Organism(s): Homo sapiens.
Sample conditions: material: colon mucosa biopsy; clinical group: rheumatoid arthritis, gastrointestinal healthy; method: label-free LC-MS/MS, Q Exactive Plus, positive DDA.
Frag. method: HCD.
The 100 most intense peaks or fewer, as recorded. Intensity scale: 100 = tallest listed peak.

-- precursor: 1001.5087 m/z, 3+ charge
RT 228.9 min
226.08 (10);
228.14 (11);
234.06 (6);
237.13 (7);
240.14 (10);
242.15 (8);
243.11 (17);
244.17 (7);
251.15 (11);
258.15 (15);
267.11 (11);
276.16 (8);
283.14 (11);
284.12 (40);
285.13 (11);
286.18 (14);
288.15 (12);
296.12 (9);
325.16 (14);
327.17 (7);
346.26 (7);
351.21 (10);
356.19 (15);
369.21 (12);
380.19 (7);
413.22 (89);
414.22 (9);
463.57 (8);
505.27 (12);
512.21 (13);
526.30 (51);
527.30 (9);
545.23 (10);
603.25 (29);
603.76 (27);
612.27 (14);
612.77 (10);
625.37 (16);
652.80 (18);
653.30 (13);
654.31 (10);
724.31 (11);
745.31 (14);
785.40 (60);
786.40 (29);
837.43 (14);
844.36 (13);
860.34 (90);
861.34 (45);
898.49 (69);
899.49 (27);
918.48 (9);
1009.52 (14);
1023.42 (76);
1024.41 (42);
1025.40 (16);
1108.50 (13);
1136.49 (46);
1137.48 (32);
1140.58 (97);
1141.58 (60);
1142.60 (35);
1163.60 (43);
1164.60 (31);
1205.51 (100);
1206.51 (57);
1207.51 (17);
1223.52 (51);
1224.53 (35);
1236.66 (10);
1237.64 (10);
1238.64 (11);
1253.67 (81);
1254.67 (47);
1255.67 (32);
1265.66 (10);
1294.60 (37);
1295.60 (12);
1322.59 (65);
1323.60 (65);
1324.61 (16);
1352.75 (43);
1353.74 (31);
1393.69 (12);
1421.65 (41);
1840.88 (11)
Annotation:
ion	m/z
y2-H2O	258.15
y2	276.16
internal-SVV	286.18
internal-LNQ	356.19
internal-LHE	380.19
y3	413.22
y3 isotope	414.22
y8-NH3++	505.27
y4	526.30
y4 isotope	527.30
y5	625.37
y6	785.40
y6 isotope	786.40
y7	898.49
y7 isotope	899.49
y8-NH3	1009.52
y9	1140.58
y9 isotope	1141.58
y9 2nd isotope	1142.60
y10-NH3	1236.66
y10	1253.67
y10 isotope	1254.67
y10 2nd isotope	1255.67
y11	1352.75
y11 isotope	1353.74
Potential peptides:
#1 EAKRMPC[Carbamidomethyl]AEDYLSVVLNQLC[Carbamidomethyl]VLHEK: 90%
Molecular formula: C129H212N36O40S3; Calculated mass: 3001.4824 Da; Precursor mass error: +7.3 ppm; Cleavages seen: 9 of 24; Organism: Homo sapiens